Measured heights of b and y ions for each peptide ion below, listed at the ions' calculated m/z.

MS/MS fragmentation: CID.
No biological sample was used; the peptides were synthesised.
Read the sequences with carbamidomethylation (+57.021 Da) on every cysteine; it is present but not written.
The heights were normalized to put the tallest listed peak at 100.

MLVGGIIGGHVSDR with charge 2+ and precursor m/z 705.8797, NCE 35
245.132 9 b2
290.146 2 y2
344.200 4 b3
364.178 1 y7^2+
377.178 14 y3
401.222 2 b4
420.720 3 y8^2+
458.243 5 b5
468.260 1 b10^2+
476.246 10 y4
477.262 2 y9^2+
505.773 7 y10^2+
517.794 1 b11^2+
534.283 38 y11^2+
561.310 1 b12^2+
571.327 28 b6
583.817 72 y12^2+
613.305 16 y5
640.359 10 y13^2+
670.327 33 y6
684.411 22 b7
727.348 100 y7
741.433 6 b8
798.454 3 b9
840.432 94 y8
935.513 9 b10
953.516 14 y9
1010.538 20 y10
1034.582 20 b11
1067.559 46 y11
1121.614 3 b12
1166.628 15 y12
1236.641 12 b13
1279.712 1 y13

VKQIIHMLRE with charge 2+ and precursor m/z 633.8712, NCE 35
228.171 10 b2
304.162 9 y2
343.176 3 y5^2+
356.229 17 b3
360.232 1 b6^2+
399.718 3 y6^2+
417.246 14 y3
456.260 1 y7^2+
469.313 15 b4
482.294 1 b8^2+
520.289 34 y8^2+
548.286 38 y4
560.345 53 b9^2+
582.397 22 b5
584.337 45 y9^2+
685.345 100 y5
719.456 22 b6
798.429 82 y6
850.497 11 b7
911.513 60 y7
963.581 11 b8
1039.572 66 y8
1119.682 6 b9
1167.667 1 y9

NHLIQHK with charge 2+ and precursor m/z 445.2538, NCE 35
147.113 7 y1
239.642 1 b4^2+
252.109 73 b2
263.161 1 y4^2+
284.172 8 y2
319.703 1 y5^2+
365.193 44 b3
372.201 7 b6^2+
388.232 40 y6^2+
412.230 11 y3
478.277 12 b4
525.314 49 y4
606.336 15 b5
638.398 100 y5
743.395 29 b6
775.457 1 y6

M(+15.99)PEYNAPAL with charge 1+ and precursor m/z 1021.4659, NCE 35
300.192 2 y3
371.229 2 y4
374.138 3 b3
485.272 1 y5
537.201 6 b4
648.335 3 y6
651.244 12 b5
722.281 100 b6
777.378 4 y7
819.334 3 b7
874.430 1 y8
890.371 14 b8

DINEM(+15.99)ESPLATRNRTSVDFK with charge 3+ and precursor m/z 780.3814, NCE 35
229.118 1 b2
294.181 13 y2
298.158 1 y5^2+
343.161 1 b3
409.208 1 y3
472.204 1 b4
483.754 1 y8^2+
508.277 1 y4
561.804 1 y9^2+
595.309 1 y5
612.328 1 y10^2+
619.239 1 b5
647.847 1 y11^2+
696.356 1 y6
704.389 12 y12^2+
744.343 2 b13^2+
748.282 7 b6
796.431 4 y14^2+
835.314 1 b7
852.457 3 y7
860.952 6 y15^2+
916.434 1 b16^2+
932.367 1 b8
934.470 11 y16^2+
965.968 1 b17^2+
966.500 5 y8
998.991 8 y17^2+
1023.481 100 b18^2+
1045.451 1 b9
1056.013 15 y18^2+
1097.016 3 b19^2+
1112.555 1 y19^2+
1116.488 1 b10
1122.601 1 y9
1217.535 1 b11
1223.649 1 y10
1373.637 1 b12

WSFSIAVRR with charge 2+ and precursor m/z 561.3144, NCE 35
175.119 40 y1
251.166 2 y4^2+
274.119 21 b2
307.708 4 y5^2+
331.220 6 y2
351.224 12 y6^2+
421.187 7 b3
424.759 47 y7^2+
430.288 14 y3
468.275 36 y8^2+
474.259 6 b8^2+
501.326 31 y4
508.219 9 b4
614.410 15 y5
621.303 4 b5
692.340 7 b6
701.442 24 y6
791.409 3 b7
848.510 14 y7
935.542 8 y8
947.510 100 b8

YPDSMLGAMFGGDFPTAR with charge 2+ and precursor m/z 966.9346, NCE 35
347.204 2 y3
376.150 5 b3
444.257 22 y4
463.182 4 b4
484.235 1 y9^2+
585.274 2 y11^2+
591.325 96 y5
594.223 7 b5
670.327 2 y13^2+
706.352 7 y6
707.307 21 b6
763.373 17 y7
764.328 15 b7
779.363 7 y15^2+
820.395 64 y8
835.365 18 b8
885.403 13 y17^2+
1098.504 59 y10
1113.474 17 b10
1169.541 27 y11
1170.496 21 b11
1226.562 100 y12
1227.517 69 b12
1339.646 38 y13
1342.544 38 b13
1470.687 7 y14
1489.613 10 b14
1557.719 6 y15
1586.665 1 b15
1672.746 5 y16
1687.713 1 b16
1758.750 3 b17

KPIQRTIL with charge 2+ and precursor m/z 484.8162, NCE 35
226.155 12 b2
234.152 1 b4^2+
245.186 7 y2
251.671 1 y4^2+
312.203 2 b5^2+
339.239 8 b3
346.234 3 y3
362.727 13 b6^2+
372.242 7 y6^2+
419.269 62 b7^2+
420.769 73 y7^2+
467.298 50 b4
502.335 7 y4
623.399 3 b5
630.393 29 y5
724.446 7 b6
743.477 31 y6
837.531 5 b7
840.530 100 y7

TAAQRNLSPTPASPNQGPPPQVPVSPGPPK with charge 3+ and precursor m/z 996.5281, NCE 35
321.670 1 b6^2+
341.200 3 y7^2+
341.218 3 y3
372.188 1 b4
378.212 1 b7^2+
398.240 2 y4
439.261 1 y9^2+
470.254 1 b9^2+
495.293 19 y5
503.290 1 y10^2+
528.289 3 b5
551.816 4 y11^2+
569.304 1 b11^2+
582.325 12 y6
600.343 16 y12^2+
604.823 2 b12^2+
642.332 4 b6
648.869 89 y13^2+
677.380 18 y14^2+
681.393 1 y7
741.409 5 y15^2+
753.887 1 b15^2+
755.416 28 b7
778.446 70 y8
798.431 2 y16^2+
817.916 17 b16^2+
842.448 54 b8
846.957 99 y17^2+
877.514 16 y9
890.473 81 y18^2+
894.953 17 b18^2+
925.992 3 y19^2+
939.501 15 b9
943.479 10 b19^2+
974.518 100 y20^2+
1005.573 1 y10
1025.042 4 y21^2+
1040.548 58 b10
1056.035 7 b21^2+
1073.568 89 y22^2+
1102.625 16 y11
1105.569 73 b22^2+
1117.084 56 y23^2+
1137.601 2 b11
1173.626 6 y24^2+
1199.678 24 y12
1203.630 9 b24^2+
1208.638 42 b12
1230.648 6 y25^2+
1247.146 24 b25^2+
1295.670 55 b13
1295.672 55 b26^2+
1296.731 65 y13
1308.698 5 y26^2+
1324.183 5 b27^2+
1353.753 24 y14
1392.723 1 b14
1443.765 1 y29^2+
1481.811 1 y15
1506.766 5 b15
1595.854 1 y16
1634.824 9 b16
1691.846 29 b17
1692.907 20 y17
1779.939 1 y18
1788.899 1 b18
1850.976 1 y19
1948.029 1 y20

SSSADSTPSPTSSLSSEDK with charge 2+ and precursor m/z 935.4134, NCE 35
262.103 1 b3
262.140 1 y2
333.140 1 b4
391.182 1 y3
448.167 4 b5
477.225 1 y9^2+
478.214 4 y4
535.199 2 b6
565.246 10 y5
569.267 1 y11^2+
617.794 1 y12^2+
636.247 8 b7
668.317 1 y13^2+
678.330 3 y6
733.300 1 b8
765.362 4 y7
769.347 1 y15^2+
804.865 3 y16^2+
820.332 4 b9
848.381 5 y17^2+
852.395 4 y8
917.385 17 b10
953.442 1 y9
1018.432 1 b11
1050.495 18 y10
1105.464 1 b12
1137.527 4 y11
1192.496 1 b13
1234.580 100 y12
1305.580 4 b14
1335.627 13 y13
1392.613 2 b15
1422.659 9 y14
1479.645 1 b16
1537.686 4 y15
1608.687 1 b17
1608.724 1 y16
1695.755 1 y17
1723.714 1 b18